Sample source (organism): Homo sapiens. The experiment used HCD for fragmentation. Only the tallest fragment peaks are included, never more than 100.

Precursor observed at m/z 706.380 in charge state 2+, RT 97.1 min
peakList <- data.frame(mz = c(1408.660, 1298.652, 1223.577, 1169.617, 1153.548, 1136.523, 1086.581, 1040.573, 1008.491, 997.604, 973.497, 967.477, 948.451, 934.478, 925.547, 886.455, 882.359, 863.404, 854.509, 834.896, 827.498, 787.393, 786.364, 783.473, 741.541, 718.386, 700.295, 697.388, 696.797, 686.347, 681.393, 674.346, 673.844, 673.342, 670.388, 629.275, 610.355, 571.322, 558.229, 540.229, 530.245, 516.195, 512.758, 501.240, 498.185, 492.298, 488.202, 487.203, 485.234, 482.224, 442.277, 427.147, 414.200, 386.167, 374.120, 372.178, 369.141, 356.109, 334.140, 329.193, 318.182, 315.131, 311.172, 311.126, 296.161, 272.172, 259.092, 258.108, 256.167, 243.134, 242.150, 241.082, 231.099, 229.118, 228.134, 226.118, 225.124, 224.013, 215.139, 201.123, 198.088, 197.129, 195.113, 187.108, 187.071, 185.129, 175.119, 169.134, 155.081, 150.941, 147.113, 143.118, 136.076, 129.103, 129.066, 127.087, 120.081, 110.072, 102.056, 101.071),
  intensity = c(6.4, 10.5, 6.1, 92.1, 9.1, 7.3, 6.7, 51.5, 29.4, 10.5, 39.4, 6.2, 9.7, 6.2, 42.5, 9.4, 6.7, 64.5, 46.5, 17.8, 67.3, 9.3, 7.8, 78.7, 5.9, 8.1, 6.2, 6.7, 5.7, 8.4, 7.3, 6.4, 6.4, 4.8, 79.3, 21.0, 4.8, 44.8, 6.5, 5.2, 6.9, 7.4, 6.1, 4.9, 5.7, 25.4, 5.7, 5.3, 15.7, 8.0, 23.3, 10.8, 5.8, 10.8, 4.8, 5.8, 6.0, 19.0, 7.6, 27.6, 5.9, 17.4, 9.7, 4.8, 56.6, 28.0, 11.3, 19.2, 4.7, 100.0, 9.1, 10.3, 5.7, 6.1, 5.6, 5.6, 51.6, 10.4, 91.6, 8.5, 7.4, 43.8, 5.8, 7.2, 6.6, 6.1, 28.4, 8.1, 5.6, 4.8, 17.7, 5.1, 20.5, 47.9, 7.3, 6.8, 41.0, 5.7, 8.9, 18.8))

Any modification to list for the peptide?
No modification to report.

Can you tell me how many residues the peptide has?
Length: 13 residues.

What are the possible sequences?
IEEDAALVEIGPR
Assignment confidence: good

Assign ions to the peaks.
| m/z | ion |
|---|---|
| 102.056 | immonium E |
| 127.087 | GP-CO internal |
| 155.081 | GP internal |
| 175.119 | y1 |
| 185.129 | AL internal |
| 187.071 | DA internal |
| 201.123 | VE-CO internal |
| 215.139 | a2 |
| 225.124 | b2-H2O |
| 229.118 | VE internal |
| 231.099 | EE-CO internal |
| 241.082 | EE-H2O internal |
| 243.134 | b2 |
| 256.167 | AAL internal |
| 258.108 | DAA internal |
| 259.092 | EE internal |
| 272.172 | y2 |
| 329.193 | y3 |
| 356.109 | EED-H2O internal |
| 372.178 | b3 |
| 374.120 | EED internal |
| 442.277 | y4 |
| 487.203 | b4 |
| 540.229 | b5-H2O |
| 571.322 | y5 |
| 629.275 | b6 |
| 670.388 | y6 |
| 783.473 | y7 |
| 854.509 | y8 |
| 925.547 | y9 |
| 1040.573 | y10 |
| 1169.617 | y11 |
| 1298.652 | y12 |

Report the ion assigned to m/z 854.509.
m/z 854.509 is assigned as y8, that is, the last 8 residues (ALVEIGPR), charge 1+.

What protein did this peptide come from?
Ribosome biogenesis protein BRX1 homolog (BRIX1, Q8TDN6), residues 223 to 235.